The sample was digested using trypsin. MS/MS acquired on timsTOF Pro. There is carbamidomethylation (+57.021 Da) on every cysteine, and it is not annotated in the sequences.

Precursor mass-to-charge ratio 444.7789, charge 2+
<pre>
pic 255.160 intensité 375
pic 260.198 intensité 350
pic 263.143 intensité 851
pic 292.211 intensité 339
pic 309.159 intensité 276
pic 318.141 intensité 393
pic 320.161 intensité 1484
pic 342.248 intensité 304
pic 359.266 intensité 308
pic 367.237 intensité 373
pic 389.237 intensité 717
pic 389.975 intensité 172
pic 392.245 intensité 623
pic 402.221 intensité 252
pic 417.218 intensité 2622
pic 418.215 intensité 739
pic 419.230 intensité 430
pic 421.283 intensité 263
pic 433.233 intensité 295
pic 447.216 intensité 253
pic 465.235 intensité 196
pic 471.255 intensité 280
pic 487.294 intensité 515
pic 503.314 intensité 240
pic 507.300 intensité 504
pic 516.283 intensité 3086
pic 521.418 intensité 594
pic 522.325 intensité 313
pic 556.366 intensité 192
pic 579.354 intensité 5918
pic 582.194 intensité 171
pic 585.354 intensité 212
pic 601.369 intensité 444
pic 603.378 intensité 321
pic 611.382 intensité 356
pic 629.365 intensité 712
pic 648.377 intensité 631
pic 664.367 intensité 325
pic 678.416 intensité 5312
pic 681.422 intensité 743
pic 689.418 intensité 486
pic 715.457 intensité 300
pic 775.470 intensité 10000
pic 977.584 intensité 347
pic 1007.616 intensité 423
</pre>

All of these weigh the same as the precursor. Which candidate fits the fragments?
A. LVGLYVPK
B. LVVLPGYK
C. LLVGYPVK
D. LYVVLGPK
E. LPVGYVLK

The answer is LPVGYVLK, option E. Matched b and y fragment ions: 1 for A, 1 for B, 1 for C, 1 for D and 8 for E.

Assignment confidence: secure, 99%
Peak annotations: 775.47 is y7, 579.35 is y5, 678.42 is y6, 516.28 is internal PVGYV, 320.16 is internal VGY, 629.37 is b6, 601.37 is a6, 419.23 is internal VGYV, 367.24 is b4, 260.20 is y2, 522.33 is y4, 359.27 is y3